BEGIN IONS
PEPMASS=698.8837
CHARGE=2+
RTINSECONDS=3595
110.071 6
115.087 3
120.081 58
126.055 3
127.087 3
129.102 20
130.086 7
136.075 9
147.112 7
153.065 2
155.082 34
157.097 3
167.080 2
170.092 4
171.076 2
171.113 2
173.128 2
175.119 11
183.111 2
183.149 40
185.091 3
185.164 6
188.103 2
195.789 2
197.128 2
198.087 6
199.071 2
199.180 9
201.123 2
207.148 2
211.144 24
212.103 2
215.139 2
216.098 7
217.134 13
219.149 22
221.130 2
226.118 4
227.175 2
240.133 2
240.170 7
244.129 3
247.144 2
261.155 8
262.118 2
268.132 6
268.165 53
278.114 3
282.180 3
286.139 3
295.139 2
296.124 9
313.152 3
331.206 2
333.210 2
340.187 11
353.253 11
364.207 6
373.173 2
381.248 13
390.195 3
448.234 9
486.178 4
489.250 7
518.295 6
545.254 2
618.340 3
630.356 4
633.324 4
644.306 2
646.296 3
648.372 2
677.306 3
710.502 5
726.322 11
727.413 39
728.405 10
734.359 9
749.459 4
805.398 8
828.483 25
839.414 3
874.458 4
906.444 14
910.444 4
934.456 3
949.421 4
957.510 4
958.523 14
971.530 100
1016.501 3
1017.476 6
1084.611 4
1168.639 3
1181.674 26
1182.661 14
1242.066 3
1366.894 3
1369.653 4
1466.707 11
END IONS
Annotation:
175.119,y1 +R
331.206,y3 +GV
630.356,y6 +GIE
727.413,y7 +P
364.207,y7++
971.530,y9 +PF
1084.611,y10 +L
1181.674,y11 +P
216.098,b2 +QS
313.152,b3 +P
198.087,b2-H2O
199.071,b2-NH3
295.139,b3-H2O
296.124,b3-NH3
188.103,a2
268.165,int PGI
286.139,int EGV
120.081,Imm-F
Possible peptides:
1. QSPLPFPGIEGVR [0.99]
Chemical formula: C64H101N17O18; Calculated monoisotopic mass: 1395.7510 Da; Matched intensity: 39%; Backbone bonds with an ion: 7 of 12; From protein: Collagen alpha-1(I) chain (LOC552446, A0A7M7R8S8); Residues: 251-263; Species: Apis mellifera; Measured neutral mass: 1395.753 Da; Order not fixed by the main ion series: Q1-S2, P5-F6, G8-E10, G11-V12

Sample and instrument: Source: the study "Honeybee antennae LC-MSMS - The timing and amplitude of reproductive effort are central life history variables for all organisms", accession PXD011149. Biological source: Apis mellifera. Digested with trypsin. The instrument in this experiment was Q Exactive.